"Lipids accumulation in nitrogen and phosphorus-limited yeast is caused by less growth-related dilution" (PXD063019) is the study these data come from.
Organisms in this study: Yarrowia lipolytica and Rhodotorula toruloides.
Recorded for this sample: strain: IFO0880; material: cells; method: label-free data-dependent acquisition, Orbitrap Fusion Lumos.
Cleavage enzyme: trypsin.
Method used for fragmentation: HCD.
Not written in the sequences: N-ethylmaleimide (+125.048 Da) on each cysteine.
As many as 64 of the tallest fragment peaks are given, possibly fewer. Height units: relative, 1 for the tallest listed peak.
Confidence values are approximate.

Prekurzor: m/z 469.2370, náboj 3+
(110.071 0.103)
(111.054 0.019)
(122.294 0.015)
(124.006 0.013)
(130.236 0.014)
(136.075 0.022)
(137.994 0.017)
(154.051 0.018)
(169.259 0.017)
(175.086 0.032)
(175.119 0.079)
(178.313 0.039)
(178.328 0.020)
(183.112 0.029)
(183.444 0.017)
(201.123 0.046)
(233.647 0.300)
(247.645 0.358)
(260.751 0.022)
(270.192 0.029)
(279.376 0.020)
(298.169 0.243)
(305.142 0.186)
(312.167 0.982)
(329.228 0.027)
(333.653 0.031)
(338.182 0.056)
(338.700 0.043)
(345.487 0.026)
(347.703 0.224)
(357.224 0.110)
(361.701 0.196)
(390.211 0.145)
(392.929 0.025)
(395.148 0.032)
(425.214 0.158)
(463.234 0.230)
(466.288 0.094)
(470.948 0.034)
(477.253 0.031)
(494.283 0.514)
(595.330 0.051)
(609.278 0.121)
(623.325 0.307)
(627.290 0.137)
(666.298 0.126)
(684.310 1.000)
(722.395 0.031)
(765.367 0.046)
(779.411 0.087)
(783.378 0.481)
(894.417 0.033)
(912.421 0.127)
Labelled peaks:
175.119  y1 +R
338.182  y2 +Y
425.214  y3 +S
627.290  y4 +W(+15.99)
684.310  y5 +G
783.378  y6 +V
912.421  y7 +E
270.192  b2 +RL
357.224  b3 +S
494.283  b4 +H
247.645  b4^2
623.325  b5 +E
312.167  b5^2
722.395  b6 +V
361.701  b6^2
779.411  b7 +G
390.211  b7^2
609.278  y4-18
305.142  y4-18^2
666.298  y5-18
333.653  y5-18^2
765.367  y6-18
894.417  y7-18
477.253  b4-17
329.228  a3
466.288  a4
595.330  a5
463.234  precursor-18^3
183.112  internal LS-18
201.123  internal LS
110.071  imm. H
136.075  imm. Y
Interpretation: RLSHEVGW(+15.99)SYR
Match confidence: 0.90
Other possibilities: nothing close
Mods: oxidation on W8 | Chemical formula: C62H92N20O18 | Calculated mass: 1404.6898 Da | Error: -0.5 ppm | Backbone bonds with an ion: 9 of 10 | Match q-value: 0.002 | Residues the ladder does not order: R1-L2